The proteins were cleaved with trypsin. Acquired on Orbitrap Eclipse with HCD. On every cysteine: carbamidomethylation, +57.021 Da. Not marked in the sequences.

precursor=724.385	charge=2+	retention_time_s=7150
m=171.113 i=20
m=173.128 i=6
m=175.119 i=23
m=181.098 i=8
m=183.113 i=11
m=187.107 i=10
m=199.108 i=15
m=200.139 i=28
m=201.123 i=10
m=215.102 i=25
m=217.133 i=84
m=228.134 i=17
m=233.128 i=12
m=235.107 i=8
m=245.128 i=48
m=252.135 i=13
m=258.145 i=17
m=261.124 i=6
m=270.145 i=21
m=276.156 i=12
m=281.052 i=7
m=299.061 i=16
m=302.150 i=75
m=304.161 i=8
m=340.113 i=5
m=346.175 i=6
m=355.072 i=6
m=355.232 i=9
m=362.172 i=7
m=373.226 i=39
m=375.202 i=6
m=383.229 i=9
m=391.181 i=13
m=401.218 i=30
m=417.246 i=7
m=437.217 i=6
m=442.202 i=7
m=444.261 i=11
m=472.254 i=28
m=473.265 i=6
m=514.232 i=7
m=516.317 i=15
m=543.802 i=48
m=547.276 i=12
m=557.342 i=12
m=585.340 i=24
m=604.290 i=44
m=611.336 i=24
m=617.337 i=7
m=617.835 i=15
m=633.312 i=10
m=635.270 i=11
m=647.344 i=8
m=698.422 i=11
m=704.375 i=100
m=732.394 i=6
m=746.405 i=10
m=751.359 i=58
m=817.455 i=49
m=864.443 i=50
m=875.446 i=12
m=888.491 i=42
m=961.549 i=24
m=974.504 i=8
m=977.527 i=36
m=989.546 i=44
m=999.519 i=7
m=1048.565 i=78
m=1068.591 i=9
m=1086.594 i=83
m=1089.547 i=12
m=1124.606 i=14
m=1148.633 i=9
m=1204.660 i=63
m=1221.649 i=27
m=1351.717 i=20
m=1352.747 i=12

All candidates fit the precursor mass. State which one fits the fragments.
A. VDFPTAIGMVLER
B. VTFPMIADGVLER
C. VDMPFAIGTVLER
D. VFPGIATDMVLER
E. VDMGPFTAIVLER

Chosen: A (VDFPTAIGMVLER). Count of matched b and y ions: 14 for A, 6 for B, 6 for C, 7 for D and 6 for E.

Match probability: 99%
Assigned peaks: y1 175.119 | a2 187.107 | b2 215.102 | PTA-H2O internal 252.135 | PTA internal 270.145 | y2 304.161 | FPT internal 346.175 | b3 362.172 | PTAI internal 383.229 | y3 417.246 | y4 516.317 | y10^2+ 543.802 | y11^2+ 617.337 | y5 647.344 | y6 704.375 | y7 817.455 | y8 888.491 | y9 989.546 | y10-H2O 1068.591 | y10 1086.594